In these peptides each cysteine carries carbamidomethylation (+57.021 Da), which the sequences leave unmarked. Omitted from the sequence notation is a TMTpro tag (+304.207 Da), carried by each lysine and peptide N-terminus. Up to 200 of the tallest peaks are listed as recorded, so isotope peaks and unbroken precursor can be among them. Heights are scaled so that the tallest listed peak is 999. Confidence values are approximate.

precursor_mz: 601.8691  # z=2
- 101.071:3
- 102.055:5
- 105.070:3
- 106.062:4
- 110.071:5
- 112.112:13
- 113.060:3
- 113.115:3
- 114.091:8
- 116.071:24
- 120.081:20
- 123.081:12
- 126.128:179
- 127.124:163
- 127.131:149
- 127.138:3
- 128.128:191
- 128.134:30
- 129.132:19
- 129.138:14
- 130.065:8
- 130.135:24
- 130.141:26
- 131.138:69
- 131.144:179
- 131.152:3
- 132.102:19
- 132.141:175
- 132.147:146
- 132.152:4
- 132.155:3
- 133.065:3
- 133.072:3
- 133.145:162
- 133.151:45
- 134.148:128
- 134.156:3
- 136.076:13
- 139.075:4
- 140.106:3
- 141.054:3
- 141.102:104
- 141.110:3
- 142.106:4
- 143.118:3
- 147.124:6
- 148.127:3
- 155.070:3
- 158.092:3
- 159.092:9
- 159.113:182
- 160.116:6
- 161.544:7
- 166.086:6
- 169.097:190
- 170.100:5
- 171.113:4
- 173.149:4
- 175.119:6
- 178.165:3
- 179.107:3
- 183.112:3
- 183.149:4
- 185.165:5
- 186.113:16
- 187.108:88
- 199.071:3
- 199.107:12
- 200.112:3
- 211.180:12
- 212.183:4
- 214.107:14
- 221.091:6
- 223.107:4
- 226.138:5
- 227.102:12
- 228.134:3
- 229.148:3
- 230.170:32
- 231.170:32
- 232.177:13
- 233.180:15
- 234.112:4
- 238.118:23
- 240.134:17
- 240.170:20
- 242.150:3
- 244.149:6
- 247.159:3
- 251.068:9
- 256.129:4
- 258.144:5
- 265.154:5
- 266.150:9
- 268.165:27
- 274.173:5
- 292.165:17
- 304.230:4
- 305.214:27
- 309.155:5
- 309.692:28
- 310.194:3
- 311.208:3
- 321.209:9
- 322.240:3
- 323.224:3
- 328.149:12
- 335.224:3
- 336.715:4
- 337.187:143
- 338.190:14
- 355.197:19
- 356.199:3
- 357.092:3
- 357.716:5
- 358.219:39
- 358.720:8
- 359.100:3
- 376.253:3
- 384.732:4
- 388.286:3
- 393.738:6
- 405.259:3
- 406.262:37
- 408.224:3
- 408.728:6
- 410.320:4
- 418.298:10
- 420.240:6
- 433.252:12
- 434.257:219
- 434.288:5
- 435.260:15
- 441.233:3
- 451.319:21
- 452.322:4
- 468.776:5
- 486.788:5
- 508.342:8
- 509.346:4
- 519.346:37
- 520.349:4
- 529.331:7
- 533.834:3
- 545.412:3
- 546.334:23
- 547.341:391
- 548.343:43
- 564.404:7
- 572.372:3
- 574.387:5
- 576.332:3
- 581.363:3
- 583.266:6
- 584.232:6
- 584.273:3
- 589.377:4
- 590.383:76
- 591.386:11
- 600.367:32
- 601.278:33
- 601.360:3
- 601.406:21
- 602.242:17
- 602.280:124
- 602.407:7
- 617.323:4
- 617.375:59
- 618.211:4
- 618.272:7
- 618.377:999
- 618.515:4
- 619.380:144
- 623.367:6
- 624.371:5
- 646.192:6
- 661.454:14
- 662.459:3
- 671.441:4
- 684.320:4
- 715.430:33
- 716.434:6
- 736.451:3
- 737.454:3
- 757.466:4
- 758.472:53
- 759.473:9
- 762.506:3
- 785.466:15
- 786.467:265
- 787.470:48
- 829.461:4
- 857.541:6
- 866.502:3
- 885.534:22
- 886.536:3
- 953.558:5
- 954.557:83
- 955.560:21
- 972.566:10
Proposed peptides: {"ELAPAVSVL": "99%"}
Modified residues: only the fixed ones
Calculated mass: 1201.7243 Da
Precursor error: -0.5 ppm
Matched intensity: 79%
Bond coverage: 7 of 8
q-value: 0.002
Neutral mass: 1201.724 Da
Termini: one end was not made by the enzyme
What each peak is:
| m/z | ion |
|---|---|
| 618.377 | b3 |
| 547.341 | b2 |
| 786.467 | b5 |
| 434.257 | b1 |
| 128.128 | reporter |
| 169.097 | internal AP |
| 159.113 | internal VS-28 |
| 131.144 | reporter |
| 126.128 | reporter |
| 132.141 | reporter |
| 127.124 | reporter |
| 133.145 | reporter |
| 127.131 | reporter |
| 132.147 | reporter |
| 619.380 | b3 iso1 |
| 134.148 | reporter |
| 141.102 | internal AP-28 |
| 187.108 | internal VS |
| 954.557 | b7-18 |
| 590.383 | a3 |
| 131.138 | reporter |
| 758.472 | a5 |
| 787.470 | b5 iso1 |
| 133.151 | reporter |
| 548.343 | b2 iso1 |
| 519.346 | a2 |
| 406.262 | a1 |
| 715.430 | b4 |
| 231.170 | y2 |
| 128.134 | reporter |
| 268.165 | internal PAV |
| 305.214 | tag ion |
| 130.141 | reporter |
| 130.135 | reporter |
| 885.534 | b6 |
| 955.560 | b7-18 iso1 |
| 129.132 | reporter |
| 355.197 | internal PAVS |
| 240.134 | internal APA |
| 435.260 | b1 iso1 |
| 129.138 | reporter |
| 591.386 | a3 iso1 |
| 972.566 | b7 |
| 759.473 | a5 iso1 |
| 114.091 | y1-18 |
| 529.331 | b2-18 |
| 160.116 | internal VS-28 iso1 |
| 857.541 | a6 |
| 716.434 | b4 iso1 |
| 170.100 | internal AP iso1 |
| 258.144 | internal AVS |
| 102.055 | imm(E) |
| 520.349 | a2 iso1 |
| 132.152 | reporter |
| 171.113 | internal AV |
| 142.106 | internal AP-28 iso1 |
| 131.152 | reporter |
| 127.138 | reporter |
| 132.155 | reporter |
| 143.118 | internal AV-28 |
| 886.536 | b6 iso1 |
| 134.156 | reporter |
| 356.199 | internal PAVS iso1 |

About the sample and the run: Sample organism: Homo sapiens. Sample conditions: strain: HEK293; material: cells; fraction: 8. Proteins were proteolysed with trypsin. Fragmentation was carried out by HCD, with Q Exactive as the instrument.